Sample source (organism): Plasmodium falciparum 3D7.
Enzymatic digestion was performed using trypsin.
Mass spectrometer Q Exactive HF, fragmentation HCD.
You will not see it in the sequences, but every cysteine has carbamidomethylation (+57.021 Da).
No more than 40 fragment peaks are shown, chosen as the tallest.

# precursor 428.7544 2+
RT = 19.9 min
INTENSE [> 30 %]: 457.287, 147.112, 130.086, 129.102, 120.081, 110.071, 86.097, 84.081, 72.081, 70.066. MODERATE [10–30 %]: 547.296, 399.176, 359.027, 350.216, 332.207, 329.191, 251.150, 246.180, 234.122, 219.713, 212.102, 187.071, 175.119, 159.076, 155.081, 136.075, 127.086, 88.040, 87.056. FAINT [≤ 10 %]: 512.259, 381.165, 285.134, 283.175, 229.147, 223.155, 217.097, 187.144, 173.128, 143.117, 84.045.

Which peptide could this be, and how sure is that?
NFHLVVK - 0.98

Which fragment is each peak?
86.097,imm. L/I
72.081,imm. V
84.081,imm. K-NH3
129.102,y1-H2O
110.071,imm. H
130.086,y1-NH3
147.112,y1
120.081,imm. F
251.150,int(HL)
234.122,a2
399.176,b3
87.056,a1
246.180,y2
350.216,int(HLV)
223.155,int(HL-CO)
512.259,b4
381.165,b3-H2O
285.134,int(FH)

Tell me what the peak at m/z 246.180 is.
At m/z 246.180: y2, corresponding to the last 2 residues (VK), charge 1+.

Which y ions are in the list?
y1 and y2.